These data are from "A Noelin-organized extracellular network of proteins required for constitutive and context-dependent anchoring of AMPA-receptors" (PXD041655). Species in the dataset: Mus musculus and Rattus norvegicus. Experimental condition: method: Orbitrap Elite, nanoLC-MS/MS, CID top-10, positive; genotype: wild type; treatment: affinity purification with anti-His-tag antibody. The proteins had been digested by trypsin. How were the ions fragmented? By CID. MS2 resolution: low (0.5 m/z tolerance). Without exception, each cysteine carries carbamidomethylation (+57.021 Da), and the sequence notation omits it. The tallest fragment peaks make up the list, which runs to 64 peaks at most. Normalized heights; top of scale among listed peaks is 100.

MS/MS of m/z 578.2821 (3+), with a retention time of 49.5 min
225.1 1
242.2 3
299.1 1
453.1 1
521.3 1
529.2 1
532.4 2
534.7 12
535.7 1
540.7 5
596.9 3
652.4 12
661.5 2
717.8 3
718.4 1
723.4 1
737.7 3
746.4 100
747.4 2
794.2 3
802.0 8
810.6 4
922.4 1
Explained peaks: 746.4: y13++; 652.4: y11-H2O++; 534.7: b10-H2O++ or y14-H2O+++; 540.7: y14+++; 810.6: y14++; 242.2: b2; 717.8: y12++; 596.9: y10++; 794.2: y6
Best candidate: IQGLT[Formyl]GNVQFDHYGR
Estimated confidence: strong, 90%
Modifications: formylation on T5; Elemental formula: C76H113N23O24; Backbone bonds with an ion: 5 of 14; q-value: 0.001; Observed mass: 1731.824 Da